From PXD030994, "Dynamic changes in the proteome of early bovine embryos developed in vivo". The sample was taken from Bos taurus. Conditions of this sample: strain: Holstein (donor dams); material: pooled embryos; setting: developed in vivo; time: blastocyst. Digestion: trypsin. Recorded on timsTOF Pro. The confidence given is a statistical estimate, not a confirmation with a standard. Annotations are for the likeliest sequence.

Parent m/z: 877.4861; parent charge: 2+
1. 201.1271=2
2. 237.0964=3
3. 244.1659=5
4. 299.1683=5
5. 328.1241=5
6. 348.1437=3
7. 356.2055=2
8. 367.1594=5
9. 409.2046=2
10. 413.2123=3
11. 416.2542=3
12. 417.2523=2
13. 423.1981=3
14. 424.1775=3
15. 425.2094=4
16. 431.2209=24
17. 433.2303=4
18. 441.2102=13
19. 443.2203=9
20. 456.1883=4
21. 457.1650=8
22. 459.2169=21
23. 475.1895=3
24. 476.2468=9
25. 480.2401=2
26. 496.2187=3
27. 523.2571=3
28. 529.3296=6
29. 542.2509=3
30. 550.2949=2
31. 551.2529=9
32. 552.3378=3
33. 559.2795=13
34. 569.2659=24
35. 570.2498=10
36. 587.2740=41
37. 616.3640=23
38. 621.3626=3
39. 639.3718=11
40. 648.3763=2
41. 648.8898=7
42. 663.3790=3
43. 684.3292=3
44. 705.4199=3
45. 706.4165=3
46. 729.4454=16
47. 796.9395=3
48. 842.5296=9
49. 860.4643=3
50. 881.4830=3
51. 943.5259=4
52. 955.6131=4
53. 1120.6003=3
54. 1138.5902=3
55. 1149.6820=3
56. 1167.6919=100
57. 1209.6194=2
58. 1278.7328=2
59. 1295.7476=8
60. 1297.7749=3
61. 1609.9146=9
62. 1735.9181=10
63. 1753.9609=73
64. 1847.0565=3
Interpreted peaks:
- 1167.6919: y(11)
- 1753.9609: precursor
- 587.2740: b(7)
- 431.2209: a(6)
- 569.2659: b(7)-18
- 616.3640: y(6)
- 459.2169: b(6)
- 729.4454: y(7)
- 441.2102: b(6)-18
- 559.2795: a(7)
- 639.3718: y(12)-18^2+
- 570.2498: b(7)-17
- 842.5296: y(8)
- 1609.9146: y(16)
- 1295.7476: y(12)
- 529.3296: y(5)
- 244.1659: y(2)
- 328.1241: b(5)-18
- 299.1683: int(GIQ)
- 955.6131: y(9)
- 1138.5902: b(12)
- 552.3378: int(PDLLI)
- 684.3292: b(8)
- 1120.6003: b(12)-18
- 1149.6820: y(11)-18
- 796.9395: y(16)-17^2+
- 648.3763: y(12)^2+
- 1278.7328: y(12)-17
Potential peptides: {"GSSGGIQPDLLISLTAPK": "99%"}
Precursor mass error: -2.6 ppm
Bonds covered: 10 of 17
Precursor neutral mass: 1752.958 Da
Residues whose order the peaks leave open: G1-S2, S3-I6, L14-A16, P17-K18